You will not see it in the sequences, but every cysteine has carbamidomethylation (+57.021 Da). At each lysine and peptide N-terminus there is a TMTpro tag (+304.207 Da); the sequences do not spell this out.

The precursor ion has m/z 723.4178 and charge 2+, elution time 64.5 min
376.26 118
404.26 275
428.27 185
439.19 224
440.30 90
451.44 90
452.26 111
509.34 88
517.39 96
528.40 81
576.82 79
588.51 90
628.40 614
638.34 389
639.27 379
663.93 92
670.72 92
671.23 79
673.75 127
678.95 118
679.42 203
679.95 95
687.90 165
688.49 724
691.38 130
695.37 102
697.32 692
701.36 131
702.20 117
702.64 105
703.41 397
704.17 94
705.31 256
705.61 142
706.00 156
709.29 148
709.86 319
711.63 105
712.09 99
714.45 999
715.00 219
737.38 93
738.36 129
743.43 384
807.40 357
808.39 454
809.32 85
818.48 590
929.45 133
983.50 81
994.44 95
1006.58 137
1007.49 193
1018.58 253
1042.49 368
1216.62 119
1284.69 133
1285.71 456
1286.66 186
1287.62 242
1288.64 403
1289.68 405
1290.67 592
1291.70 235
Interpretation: VLADDTVPVGR - 0.99
PTMs: only the fixed ones
Elemental formula: C57[13C]7H109N15[15N]2O20
Calculated monoisotopic mass: 1444.8210 Da
Matched intensity: 30%
Bonds covered: 6 of 10
Protein match: Molybdenum ABC transporter, periplasmic molybdenum-binding protein ModA (KY5_2512c, A0A291Q6W7)
Protein positions: 151-161
Organism: Streptomyces formicae
Cleavage: one end was not made by the enzyme
Ion assignments:
376.26 118 a1
404.26 275 b1
428.27 185 y4
439.19 224 unknown
440.30 90 unknown
451.44 90 unknown
452.26 111 unknown
509.34 88 unknown
517.39 96 b2
528.40 81 unknown
576.82 79 unknown
588.51 90 b3
628.40 614 y6
638.34 389 unknown
639.27 379 unknown
663.93 92 unknown
670.72 92 unknown
671.23 79 unknown
673.75 127 unknown
678.95 118 unknown
679.42 203 unknown
679.95 95 unknown
687.90 165 unknown
688.49 724 unknown
691.38 130 unknown
695.37 102 unknown
697.32 692 unknown
701.36 131 unknown
702.20 117 unknown
702.64 105 unknown
703.41 397 b4
704.17 94 unknown
705.31 256 unknown
705.61 142 unknown
706.00 156 unknown
709.29 148 unknown
709.86 319 unknown
711.63 105 unknown
712.09 99 unknown
714.45 999 parent-H2O++
715.00 219 unknown
737.38 93 unknown
738.36 129 unknown
743.43 384 y7
807.40 357 unknown
808.39 454 unknown
809.32 85 unknown
818.48 590 b5
929.45 133 y9
983.50 81 unknown
994.44 95 unknown
1006.58 137 unknown
1007.49 193 unknown
1018.58 253 b7
1042.49 368 y10
1216.62 119 unknown
1284.69 133 unknown
1285.71 456 unknown
1286.66 186 unknown
1287.62 242 unknown
1288.64 403 unknown
1289.68 405 unknown
1290.67 592 unknown
1291.70 235 unknown

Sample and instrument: Sample from Streptomyces formicae. Recorded for this sample: material: whole-cell biomass; medium: SFM agar; time: 5 days growth. Peptides were generated by digestion with trypsin. Acquisition details: instrument Orbitrap Eclipse, fragmentation CID. MS2 resolution: low (0.5 m/z tolerance).